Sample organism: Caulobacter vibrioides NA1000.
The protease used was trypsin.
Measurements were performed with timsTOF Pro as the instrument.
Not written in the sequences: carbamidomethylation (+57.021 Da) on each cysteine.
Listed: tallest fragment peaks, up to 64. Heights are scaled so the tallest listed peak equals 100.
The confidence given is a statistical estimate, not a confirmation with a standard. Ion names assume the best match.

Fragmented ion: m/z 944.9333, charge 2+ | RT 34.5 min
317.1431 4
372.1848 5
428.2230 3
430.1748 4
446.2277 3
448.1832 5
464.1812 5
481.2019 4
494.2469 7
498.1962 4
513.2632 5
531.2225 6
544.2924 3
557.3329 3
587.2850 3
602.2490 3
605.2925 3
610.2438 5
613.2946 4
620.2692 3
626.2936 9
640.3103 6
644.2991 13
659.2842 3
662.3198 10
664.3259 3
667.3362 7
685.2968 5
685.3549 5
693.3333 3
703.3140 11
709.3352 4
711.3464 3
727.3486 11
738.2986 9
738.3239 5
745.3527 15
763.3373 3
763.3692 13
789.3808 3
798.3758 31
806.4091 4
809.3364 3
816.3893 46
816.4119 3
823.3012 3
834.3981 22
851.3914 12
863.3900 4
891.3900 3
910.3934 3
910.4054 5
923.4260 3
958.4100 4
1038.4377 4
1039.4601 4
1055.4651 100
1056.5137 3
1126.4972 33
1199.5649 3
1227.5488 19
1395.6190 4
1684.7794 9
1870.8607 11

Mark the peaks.
317.14: b(4)
430.17: b(5)-H2O
446.23: y(4)
448.18: b(5)
481.20: int. PGPND
531.22: b(6)-H2O
610.24: int. PGPNDE
644.30: b(7)-H2O
662.32: b(7)
745.35: b(8)-H2O
763.37: b(8)
806.41: a(9)
816.39: b(9)-H2O
834.40: b(9)
958.41: y(9)
1038.44: y(10)-NH3
1055.47: y(10)
1126.50: y(11)
1199.56: b(13)
1227.55: y(12)
1684.78: b(17)

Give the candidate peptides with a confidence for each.
SASAMTLTAPGPNDEQLGE
Estimated probability: 99%
Alternatives: none

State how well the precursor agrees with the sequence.
Compared with the calculated m/z (944.9333), the error amounts to 0.0 ppm.

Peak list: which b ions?
b4, b5, b7, b8, b9, b13 and b17.

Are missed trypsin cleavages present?
None were missed.